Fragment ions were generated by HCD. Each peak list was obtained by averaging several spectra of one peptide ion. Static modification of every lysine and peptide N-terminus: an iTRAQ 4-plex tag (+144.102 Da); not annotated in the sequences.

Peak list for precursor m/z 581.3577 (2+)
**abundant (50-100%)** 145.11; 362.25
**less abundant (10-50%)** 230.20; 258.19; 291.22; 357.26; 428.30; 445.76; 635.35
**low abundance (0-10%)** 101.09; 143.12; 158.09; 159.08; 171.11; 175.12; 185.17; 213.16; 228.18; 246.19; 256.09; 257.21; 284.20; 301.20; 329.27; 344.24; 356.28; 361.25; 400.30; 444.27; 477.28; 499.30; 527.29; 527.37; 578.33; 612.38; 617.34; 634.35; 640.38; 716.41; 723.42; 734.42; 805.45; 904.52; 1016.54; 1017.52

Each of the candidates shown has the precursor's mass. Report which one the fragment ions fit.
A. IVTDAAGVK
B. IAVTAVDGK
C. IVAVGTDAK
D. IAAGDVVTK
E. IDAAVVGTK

Option: C; peptide: IVAVGTDAK.

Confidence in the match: 0.99
Fragment annotation: {"291.22": "y1", "362.25": "y2", "477.28": "y3", "578.33": "y4", "635.35": "y5", "734.42": "y6", "805.45": "y7", "904.52": "y8", "258.19": "b1", "357.26": "b2", "428.30": "b3", "527.37": "b4", "344.24": "y2-H2O", "617.34": "y5-H2O", "716.41": "y6-H2O", "230.20": "a1", "329.27": "a2", "400.30": "a3", "143.12": "internal-VA-CO", "159.08": "internal-GT", "171.11": "internal-VA", "145.11": "intact tag"}